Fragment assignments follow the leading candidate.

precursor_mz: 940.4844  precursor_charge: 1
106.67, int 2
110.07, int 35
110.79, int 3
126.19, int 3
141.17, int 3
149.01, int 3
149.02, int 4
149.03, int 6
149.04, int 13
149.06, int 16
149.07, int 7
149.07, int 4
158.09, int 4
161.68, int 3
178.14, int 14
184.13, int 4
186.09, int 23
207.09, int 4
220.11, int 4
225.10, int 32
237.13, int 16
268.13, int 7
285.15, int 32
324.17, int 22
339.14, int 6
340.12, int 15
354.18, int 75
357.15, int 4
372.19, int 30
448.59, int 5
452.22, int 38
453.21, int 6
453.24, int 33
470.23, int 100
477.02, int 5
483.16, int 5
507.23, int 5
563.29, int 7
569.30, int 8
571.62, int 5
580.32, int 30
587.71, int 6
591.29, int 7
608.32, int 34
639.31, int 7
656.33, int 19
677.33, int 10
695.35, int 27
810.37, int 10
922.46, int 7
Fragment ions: 110.07 -> H immonium, 158.09 -> a2, 186.09 -> b2, 207.09 -> internal HS-H2O, 225.10 -> internal HS, 237.13 -> internal VH, 285.15 -> b3, 324.17 -> internal SVH, 339.14 -> internal HSN, 354.18 -> b4-H2O, 372.19 -> b4, 452.22 -> y4-H2O, 453.21 -> y4-NH3, 453.24 -> b5-H2O, 470.23 -> y4, 569.30 -> y5, 580.32 -> a6, 591.29 -> b6-NH3, 608.32 -> b6, 639.31 -> y6-NH3, 656.33 -> y6, 677.33 -> b7-H2O, 695.35 -> b7
Putative peptide: NAVSVHSNL
Match confidence: 99%
PTMs: none
Calculated monoisotopic mass: 939.4774 Da
Precursor mass error: -0.3 ppm
Intensity explained: 78%
Bond coverage: 6 of 8
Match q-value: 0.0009
Organism: Homo sapiens
Precursor neutral mass: 939.477 Da

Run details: Sample organism: Homo sapiens. Conditions of this sample: strain: CD4.221 HLA-C*03:03 transfectant; material: B cell line cells; treatment: HIV-1 NL4-3 infection; extract: HLA class I-bound peptides (W6/32 immunoprecipitation). The samples were not digested with a protease. MS instrument: Orbitrap Fusion Lumos.